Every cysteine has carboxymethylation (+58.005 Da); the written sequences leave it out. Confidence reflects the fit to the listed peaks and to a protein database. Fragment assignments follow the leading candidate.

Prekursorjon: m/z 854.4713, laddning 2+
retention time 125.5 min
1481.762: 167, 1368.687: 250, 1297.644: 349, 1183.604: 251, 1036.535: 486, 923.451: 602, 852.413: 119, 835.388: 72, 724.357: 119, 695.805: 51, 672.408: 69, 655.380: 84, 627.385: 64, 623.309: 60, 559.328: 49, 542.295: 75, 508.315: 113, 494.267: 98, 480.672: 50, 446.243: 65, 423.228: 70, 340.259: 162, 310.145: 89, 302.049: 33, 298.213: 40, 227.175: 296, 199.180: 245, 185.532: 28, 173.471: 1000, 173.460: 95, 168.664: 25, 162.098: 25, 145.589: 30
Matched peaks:
310.145  y2
423.228  y3
494.267  y4
623.309  y5
724.357  y6
852.413  y7
923.451  y8
1036.535  y9
1183.604  y10
1297.644  y11
1368.687  y12
1481.762  y13
227.175  b2
340.259  b3
672.408  b6
835.388  y7-NH3
508.315  b5-NH3
655.380  b6-NH3
199.180  a2
298.213  internal LLA
446.243  internal LANF
Proposed sequence: ILLANFLAQTEALM[Dioxidation]K (90%)
PTMs: dioxidation on M14
Formula: C77H130N18O23S
Error: +0.2 ppm
Observed mass: 1706.928 Da
Residues whose order the peaks leave open: M14-K15

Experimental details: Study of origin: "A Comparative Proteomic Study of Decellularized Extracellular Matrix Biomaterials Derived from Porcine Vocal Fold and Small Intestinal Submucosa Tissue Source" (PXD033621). Sample organism: Sus scrofa. The sample: material: small intestinal submucosa; treatment: decellularized (commercial). For digestion, trypsin was used. Acquisition was done on Orbitrap Fusion.